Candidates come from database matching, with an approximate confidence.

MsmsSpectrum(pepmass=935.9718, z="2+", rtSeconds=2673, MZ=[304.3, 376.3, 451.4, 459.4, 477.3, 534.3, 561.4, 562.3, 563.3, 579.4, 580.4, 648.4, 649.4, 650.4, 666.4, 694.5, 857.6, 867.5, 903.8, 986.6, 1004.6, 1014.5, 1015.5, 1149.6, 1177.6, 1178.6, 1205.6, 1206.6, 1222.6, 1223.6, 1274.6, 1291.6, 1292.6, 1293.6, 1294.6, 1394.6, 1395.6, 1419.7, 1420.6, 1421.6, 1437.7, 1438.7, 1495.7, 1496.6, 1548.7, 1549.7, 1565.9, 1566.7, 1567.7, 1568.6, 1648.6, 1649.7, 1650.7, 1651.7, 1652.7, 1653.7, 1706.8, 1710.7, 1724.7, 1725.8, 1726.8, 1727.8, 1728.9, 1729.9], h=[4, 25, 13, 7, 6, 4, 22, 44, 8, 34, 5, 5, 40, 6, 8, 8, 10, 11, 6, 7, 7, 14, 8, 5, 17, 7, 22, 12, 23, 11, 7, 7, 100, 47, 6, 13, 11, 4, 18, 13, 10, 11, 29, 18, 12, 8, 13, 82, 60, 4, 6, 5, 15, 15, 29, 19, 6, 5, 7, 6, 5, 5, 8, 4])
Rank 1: (itraq8)-ATGDW(diox)FYDQK(itraq8)
Estimated confidence: strong, 90%
Also possible: -
Modifications: an iTRAQ 8-plex tag on the N-terminus, dioxidation on W5 and an iTRAQ 8-plex tag on K10 | Formula: C71[13C]14H123N19[15N]2O26 | Explained intensity: 62% | Bond coverage: 9 of 9 | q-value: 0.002 | Residues the ladder does not order: none
Annotation:
376.3 → b1
451.4 → y1
459.4 → b2-H2O
477.3 → b2
534.3 → b3
561.4 → y2-H2O
562.3 → y2-NH3
563.3 → y2-NH3+i
579.4 → y2
580.4 → y2+i
649.4 → b4
650.4 → b4+i
694.5 → y3
857.6 → y4
867.5 → b5
1004.6 → y5
1014.5 → b6
1015.5 → b6+i
1149.6 → a7
1177.6 → b7
1178.6 → b7+i
1205.6 → y6-NH3
1206.6 → y6-NH3+i
1222.6 → y6
1223.6 → y6+i
1274.6 → b8-H2O
1292.6 → b8
1293.6 → b8+i
1394.6 → y8
1395.6 → y8+i
1420.6 → b9
1421.6 → b9+i
1495.7 → y9
1496.6 → y9+i

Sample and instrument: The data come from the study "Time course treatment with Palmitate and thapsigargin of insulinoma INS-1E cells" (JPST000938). The sample derives from Rattus rattus. Sample conditions: material: INS-1E insulinoma cells; strain: INS-1E. Digestion: trypsin. Fragmentation was carried out by CID, with LTQ Orbitrap Velos as the instrument. Fragment m/z values are accurate only to about 0.5.